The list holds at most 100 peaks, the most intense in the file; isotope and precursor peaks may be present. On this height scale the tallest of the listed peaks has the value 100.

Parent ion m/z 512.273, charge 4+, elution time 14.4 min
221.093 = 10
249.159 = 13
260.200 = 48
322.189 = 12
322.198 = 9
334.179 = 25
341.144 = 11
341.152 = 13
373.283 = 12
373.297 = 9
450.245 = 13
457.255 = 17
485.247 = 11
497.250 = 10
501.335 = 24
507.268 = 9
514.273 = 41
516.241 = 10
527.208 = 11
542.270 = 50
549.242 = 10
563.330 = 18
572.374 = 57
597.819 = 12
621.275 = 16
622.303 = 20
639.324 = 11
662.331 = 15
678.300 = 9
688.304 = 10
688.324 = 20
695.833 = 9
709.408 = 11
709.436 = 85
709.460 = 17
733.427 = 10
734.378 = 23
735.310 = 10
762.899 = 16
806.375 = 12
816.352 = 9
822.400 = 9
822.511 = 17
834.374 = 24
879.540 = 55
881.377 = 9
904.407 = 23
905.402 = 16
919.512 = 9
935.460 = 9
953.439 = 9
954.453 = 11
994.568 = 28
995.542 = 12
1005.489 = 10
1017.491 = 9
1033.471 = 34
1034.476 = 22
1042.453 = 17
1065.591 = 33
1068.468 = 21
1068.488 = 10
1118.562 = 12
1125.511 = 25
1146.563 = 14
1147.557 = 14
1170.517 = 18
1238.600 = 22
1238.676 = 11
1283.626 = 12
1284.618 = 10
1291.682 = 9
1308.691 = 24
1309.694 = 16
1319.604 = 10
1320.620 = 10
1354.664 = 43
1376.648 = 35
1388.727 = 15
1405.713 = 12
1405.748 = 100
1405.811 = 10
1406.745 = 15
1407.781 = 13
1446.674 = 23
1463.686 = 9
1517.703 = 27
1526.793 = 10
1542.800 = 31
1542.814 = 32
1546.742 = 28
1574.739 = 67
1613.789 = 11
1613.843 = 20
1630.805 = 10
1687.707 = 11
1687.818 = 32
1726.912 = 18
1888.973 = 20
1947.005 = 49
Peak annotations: y2 +LK 260.200 | y3 +L 373.283 | y4 +Q 501.335 | y5 +A 572.374 | y6 +H 709.436 | y7 +L 822.511 | y8 +G 879.540 | y9 +D 994.568 | y10 +A 1065.591 | y11++ +E 597.819 | y12 +N 1308.691 | y13 +P 1405.748 | y14 +H 1542.800 | y15 +A 1613.843 | y16 +I 1726.912 | y18 +GY 1947.005 | y12-NH3 1291.682 | y13-NH3 1388.727 | y14-H2O++ 762.899 | b13-NH3 1320.620 | internal IAH 322.189 | internal PNE 341.144 | internal LHAQ 450.245 | internal YIAH 485.247 | internal PNEAD 527.208 | y12 isotope 1309.694 | y13 isotope 1406.745
Assignment: VGYIAHPNEADGLHAQLLK (high)
Modifications: none; Formula: C92H144N26O27; Bonds covered: 16 of 18; Neutral mass: 2045.063 Da; Order not fixed by the main ion series: G2-Y3, L18-K19

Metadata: Sample source (organism): Oryza sativa. Sample details: strain: Zhonghua 11; genotype: pAct::DNR1-Flag transgenic; treatment: anti-Flag co-immunoprecipitation of DNR1-Flag; extract: anti-Flag immunoprecipitate, gel band. Cleaved with trypsin. MS2 spectra: CID, acquired on autoflex.